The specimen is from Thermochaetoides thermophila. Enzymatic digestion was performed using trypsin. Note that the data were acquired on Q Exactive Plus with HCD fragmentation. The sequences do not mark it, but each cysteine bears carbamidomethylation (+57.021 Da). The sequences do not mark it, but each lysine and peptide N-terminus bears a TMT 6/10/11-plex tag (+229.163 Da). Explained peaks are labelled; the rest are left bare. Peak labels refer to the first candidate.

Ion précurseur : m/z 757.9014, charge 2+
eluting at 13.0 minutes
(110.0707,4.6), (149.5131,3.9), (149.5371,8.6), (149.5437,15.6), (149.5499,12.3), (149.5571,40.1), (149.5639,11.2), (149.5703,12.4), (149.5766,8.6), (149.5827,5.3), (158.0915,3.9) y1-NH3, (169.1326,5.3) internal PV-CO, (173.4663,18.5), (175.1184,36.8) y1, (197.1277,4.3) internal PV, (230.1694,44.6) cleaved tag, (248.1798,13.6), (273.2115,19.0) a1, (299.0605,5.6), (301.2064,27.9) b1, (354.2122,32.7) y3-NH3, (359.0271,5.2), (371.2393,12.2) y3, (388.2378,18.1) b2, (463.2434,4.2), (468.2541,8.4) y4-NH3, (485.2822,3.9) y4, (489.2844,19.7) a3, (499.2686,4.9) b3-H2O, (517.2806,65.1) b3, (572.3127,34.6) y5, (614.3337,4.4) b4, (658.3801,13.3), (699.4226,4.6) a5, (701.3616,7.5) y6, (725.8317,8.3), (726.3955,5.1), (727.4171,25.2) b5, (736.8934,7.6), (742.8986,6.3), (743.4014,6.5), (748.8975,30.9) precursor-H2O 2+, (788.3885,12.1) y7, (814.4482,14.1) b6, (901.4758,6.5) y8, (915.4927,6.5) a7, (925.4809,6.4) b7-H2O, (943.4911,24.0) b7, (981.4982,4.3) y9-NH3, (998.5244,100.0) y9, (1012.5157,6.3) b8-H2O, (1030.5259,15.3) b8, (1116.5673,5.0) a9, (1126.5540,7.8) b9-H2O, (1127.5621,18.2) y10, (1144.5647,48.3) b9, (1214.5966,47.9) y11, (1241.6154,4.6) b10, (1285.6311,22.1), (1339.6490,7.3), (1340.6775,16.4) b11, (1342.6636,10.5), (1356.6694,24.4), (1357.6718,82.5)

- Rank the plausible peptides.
  1. ASEPLSESNPVR 99%

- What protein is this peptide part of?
  Maintenance of telomere capping protein 1 (CTHT_0074470, G0SI47, Chaetomium thermophilum), residues 328 to 339.